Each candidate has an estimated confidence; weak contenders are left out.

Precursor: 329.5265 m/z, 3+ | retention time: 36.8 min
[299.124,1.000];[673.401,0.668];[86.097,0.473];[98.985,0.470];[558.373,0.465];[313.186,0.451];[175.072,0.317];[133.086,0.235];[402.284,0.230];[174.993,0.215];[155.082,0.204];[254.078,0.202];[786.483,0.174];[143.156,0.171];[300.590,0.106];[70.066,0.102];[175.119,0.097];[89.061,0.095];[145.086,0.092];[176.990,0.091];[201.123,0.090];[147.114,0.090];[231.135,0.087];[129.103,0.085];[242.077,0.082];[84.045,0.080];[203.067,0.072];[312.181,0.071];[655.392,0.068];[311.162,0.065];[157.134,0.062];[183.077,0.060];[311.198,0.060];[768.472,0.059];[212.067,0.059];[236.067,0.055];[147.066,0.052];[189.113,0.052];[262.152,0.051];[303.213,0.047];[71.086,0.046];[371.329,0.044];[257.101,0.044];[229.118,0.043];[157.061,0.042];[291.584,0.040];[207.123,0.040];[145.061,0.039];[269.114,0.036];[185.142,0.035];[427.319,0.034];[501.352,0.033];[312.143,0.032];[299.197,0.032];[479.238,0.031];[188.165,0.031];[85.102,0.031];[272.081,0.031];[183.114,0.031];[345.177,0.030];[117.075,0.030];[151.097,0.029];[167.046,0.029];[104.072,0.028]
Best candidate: EALDGVVKR
Conf.: 99%
Mods: none; Elemental formula: C42H75N13O14; Monoisotopic mass: 985.5556 Da; Error: +2.0 ppm; Share of listed intensity explained: 31%; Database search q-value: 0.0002; Source protein: 4'-phosphopantetheine phosphatase (PANK4, Q9NVE7); Position in protein: 454-462; Organism: Homo sapiens
Assigned peaks: imm. E-H2O = 84.05; imm. L/I = 86.10; y1 = 175.12; b2-H2O = 183.08; y2 = 303.21; y3 = 402.28; y4 = 501.35; y5 = 558.37; y6-H2O = 655.39; y6 = 673.40; y7-H2O = 768.47; y7 = 786.48

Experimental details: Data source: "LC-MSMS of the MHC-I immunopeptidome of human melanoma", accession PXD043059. Source species: Homo sapiens. Sample details: extract: MHC class I immunoprecipitated peptides. The peptides under study were measured in the absence of a protease digestion step. Analysis was carried out on orbitrap.